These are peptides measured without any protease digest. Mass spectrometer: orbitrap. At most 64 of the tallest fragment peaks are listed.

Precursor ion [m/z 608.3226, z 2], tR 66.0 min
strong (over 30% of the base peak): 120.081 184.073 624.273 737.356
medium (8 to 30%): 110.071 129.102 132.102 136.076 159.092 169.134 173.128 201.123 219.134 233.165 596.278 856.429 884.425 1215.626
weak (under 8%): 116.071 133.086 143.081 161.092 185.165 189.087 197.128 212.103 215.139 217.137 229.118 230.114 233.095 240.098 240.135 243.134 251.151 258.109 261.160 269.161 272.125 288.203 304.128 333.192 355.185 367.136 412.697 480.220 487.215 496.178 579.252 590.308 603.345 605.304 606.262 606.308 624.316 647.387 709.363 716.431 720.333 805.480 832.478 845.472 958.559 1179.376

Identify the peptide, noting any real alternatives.
KENDHLFLSL
Match probability: 0.99

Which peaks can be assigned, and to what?
624.273 (b5), 120.081 (imm. F), 737.356 (b6), 884.425 (b7), 856.429 (a7), 219.134 (y2), 110.071 (imm. H), 132.102 (y1), 201.123 (y2-18), 596.278 (a5), 487.215 (b4), 709.363 (a6), 496.178 (internal-ENDH), 240.135 (b2-18), 606.262 (b5-18), 367.136 (internal-NDH), 480.220 (internal-NDHL), 304.128 (b5-17^2), 720.333 (b6-17)